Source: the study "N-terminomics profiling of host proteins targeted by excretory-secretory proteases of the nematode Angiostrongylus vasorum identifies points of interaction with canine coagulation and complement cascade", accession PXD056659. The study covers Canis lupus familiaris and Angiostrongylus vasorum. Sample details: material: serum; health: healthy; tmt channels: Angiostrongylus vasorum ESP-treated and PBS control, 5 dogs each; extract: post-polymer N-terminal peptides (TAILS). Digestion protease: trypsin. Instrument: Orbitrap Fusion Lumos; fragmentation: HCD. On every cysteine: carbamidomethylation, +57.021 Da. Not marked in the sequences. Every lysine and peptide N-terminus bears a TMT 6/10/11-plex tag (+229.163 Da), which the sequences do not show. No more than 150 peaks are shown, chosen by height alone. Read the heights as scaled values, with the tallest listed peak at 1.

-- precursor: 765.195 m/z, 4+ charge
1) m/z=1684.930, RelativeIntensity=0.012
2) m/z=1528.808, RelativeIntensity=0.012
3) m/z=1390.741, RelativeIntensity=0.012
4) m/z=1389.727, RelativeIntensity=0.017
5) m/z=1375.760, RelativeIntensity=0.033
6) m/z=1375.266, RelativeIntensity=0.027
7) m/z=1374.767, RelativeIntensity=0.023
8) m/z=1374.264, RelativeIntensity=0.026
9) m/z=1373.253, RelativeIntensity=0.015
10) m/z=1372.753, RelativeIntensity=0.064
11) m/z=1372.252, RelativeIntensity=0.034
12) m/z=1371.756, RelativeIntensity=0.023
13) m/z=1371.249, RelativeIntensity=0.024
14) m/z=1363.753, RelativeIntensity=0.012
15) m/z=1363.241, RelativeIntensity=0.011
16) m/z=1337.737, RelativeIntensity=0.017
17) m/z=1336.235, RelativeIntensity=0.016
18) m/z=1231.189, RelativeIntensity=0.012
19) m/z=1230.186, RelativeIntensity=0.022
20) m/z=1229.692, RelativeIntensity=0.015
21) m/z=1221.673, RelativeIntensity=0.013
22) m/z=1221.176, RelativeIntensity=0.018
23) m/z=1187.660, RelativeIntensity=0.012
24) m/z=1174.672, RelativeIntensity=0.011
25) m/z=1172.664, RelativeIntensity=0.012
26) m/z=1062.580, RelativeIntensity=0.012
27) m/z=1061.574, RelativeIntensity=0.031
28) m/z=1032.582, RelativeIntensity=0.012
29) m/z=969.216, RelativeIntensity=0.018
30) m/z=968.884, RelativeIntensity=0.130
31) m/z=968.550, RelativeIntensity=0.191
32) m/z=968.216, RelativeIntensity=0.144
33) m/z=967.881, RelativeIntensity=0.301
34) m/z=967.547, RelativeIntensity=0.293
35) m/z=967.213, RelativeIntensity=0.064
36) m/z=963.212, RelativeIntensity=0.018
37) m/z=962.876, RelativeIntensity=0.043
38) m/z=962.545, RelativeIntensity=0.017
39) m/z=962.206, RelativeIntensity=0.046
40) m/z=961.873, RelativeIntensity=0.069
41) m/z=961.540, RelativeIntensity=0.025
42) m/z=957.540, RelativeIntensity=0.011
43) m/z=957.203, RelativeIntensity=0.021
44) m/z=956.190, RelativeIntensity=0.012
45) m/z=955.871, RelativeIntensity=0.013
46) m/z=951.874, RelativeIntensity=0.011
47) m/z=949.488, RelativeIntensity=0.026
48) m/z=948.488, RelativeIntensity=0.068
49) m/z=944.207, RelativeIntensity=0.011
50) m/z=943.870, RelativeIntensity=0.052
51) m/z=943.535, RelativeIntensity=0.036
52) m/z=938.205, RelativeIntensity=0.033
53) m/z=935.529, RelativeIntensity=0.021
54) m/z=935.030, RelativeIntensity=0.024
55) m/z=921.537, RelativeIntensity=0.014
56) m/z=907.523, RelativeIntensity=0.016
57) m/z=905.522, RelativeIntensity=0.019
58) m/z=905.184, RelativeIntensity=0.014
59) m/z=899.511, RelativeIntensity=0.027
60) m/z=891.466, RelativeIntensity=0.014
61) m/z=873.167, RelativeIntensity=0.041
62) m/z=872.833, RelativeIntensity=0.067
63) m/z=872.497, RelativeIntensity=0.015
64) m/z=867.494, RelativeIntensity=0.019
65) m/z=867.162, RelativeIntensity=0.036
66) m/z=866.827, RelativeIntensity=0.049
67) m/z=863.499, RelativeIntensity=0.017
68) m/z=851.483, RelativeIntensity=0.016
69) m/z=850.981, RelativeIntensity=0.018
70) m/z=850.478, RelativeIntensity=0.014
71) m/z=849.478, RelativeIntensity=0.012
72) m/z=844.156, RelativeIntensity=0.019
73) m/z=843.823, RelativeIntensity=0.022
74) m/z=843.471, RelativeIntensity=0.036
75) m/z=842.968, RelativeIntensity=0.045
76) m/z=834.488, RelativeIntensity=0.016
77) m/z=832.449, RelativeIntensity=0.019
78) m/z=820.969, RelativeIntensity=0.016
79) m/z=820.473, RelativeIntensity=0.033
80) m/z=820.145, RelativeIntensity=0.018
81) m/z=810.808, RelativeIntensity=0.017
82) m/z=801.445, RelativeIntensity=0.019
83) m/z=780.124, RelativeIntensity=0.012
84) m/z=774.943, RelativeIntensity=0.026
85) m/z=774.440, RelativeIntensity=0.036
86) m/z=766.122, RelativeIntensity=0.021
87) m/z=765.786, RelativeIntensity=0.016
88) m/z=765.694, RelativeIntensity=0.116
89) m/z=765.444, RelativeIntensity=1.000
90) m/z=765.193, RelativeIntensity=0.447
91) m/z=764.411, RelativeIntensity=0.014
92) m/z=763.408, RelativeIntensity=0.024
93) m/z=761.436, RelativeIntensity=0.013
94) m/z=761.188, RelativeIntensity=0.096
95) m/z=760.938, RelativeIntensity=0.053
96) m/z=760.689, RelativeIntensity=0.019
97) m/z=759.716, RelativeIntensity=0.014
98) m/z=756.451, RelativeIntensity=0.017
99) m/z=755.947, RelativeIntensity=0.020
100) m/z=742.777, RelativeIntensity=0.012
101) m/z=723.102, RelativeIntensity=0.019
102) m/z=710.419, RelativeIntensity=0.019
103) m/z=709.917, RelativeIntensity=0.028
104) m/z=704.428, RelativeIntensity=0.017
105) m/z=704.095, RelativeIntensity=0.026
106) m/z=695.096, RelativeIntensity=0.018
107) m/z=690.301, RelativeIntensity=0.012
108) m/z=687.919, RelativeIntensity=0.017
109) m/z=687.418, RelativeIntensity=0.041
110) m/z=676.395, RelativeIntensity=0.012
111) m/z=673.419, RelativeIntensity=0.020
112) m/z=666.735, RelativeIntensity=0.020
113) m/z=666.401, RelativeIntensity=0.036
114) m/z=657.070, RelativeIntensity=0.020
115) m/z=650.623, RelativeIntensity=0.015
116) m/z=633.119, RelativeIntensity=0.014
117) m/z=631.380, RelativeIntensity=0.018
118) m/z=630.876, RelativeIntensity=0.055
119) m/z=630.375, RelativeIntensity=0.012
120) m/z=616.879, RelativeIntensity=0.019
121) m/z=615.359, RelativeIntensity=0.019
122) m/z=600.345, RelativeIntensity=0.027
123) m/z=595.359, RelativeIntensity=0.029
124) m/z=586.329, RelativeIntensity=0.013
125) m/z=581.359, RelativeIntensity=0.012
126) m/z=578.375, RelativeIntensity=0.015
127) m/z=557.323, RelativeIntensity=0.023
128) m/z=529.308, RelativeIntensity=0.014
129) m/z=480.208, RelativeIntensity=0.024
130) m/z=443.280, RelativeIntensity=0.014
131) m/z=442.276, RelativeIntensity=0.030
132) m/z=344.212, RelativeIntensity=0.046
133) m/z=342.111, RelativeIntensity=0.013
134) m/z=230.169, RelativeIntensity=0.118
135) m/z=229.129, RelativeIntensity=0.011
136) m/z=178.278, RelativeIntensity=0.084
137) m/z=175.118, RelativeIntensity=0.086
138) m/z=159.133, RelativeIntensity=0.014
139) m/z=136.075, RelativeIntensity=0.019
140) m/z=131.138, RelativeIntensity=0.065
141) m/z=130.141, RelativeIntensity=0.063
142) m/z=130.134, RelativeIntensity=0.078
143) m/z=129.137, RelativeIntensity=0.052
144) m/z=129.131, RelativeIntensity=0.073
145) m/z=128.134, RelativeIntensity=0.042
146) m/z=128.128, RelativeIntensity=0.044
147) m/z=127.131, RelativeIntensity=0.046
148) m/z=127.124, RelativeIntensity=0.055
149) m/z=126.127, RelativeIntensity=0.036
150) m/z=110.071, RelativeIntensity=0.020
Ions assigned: [(175.118, "y1 +R"), (442.276, "y4 +PVA"), (529.308, "y5 +S"), (600.345, "y6 +A"), (763.408, "y7 +Y"), (891.466, "y8 +Q"), (948.488, "y9 +G"), (1061.574, "y10 +L"), (709.917, "y11 2+ +K"), (774.440, "y12 2+ +E"), (1684.930, "y13 +H"), (842.968, "y13 2+"), (899.511, "y14 2+ +I"), (935.030, "y15 2+ +A"), (742.777, "y16 3+ +K"), (834.488, "y18 3+ +FQ"), (872.497, "y19 3+ +N"), (344.212, "b1 +N"), (557.323, "b3 +VN"), (832.449, "b5 +FQ"), (595.359, "b6 2+ +K"), (630.876, "b7 2+ +A"), (687.418, "b8 2+ +I"), (755.947, "b9 2+ +H"), (820.473, "b10 2+ +E"), (666.401, "b11 3+ +K"), (704.095, "b12 3+ +L"), (723.102, "b13 3+ +G"), (820.145, "b15 3+ +QY"), (843.823, "b16 3+ +A"), (872.833, "b17 3+ +S"), (905.184, "b18 3+ +P"), (938.205, "b19 3+ +V"), (229.129, "y2-NH3"), (760.689, "precursor-H2O 4+"), (760.938, "precursor-NH3 4+"), (765.193, "precursor 4+"), (704.428, "int. FQKA"), (110.071, "immonium H"), (136.075, "immonium Y"), (230.169, "tag ion"), (126.127, "reporter ion"), (127.124, "reporter ion"), (127.131, "reporter ion"), (128.128, "reporter ion"), (128.134, "reporter ion"), (129.131, "reporter ion"), (129.137, "reporter ion"), (130.134, "reporter ion"), (130.141, "reporter ion"), (131.138, "reporter ion"), (443.280, "y4 iso1"), (631.380, "b7 2+ iso1"), (666.735, "b11 3+ iso1"), (687.919, "b8 2+ iso1"), (710.419, "y11 2+ iso1"), (756.451, "b9 2+ iso1"), (761.188, "precursor-NH3 4+ iso1"), (761.436, "precursor-NH3 4+ iso2"), (764.411, "y7 iso1"), (765.444, "precursor 4+ iso1"), (765.694, "precursor 4+ iso2"), (774.943, "y12 2+ iso1"), (820.969, "b10 2+ iso1"), (843.471, "y13 2+ iso1"), (844.156, "b16 3+ iso1"), (873.167, "b17 3+ iso1"), (905.522, "b18 3+ iso1"), (935.529, "y15 2+ iso1"), (949.488, "y9 iso1"), (1062.580, "y10 iso1")]
First choice: NVNFQKAIHEKLGQYASPVAR
ID confidence: very strong
Mods: only the fixed ones; Matched intensity: 59%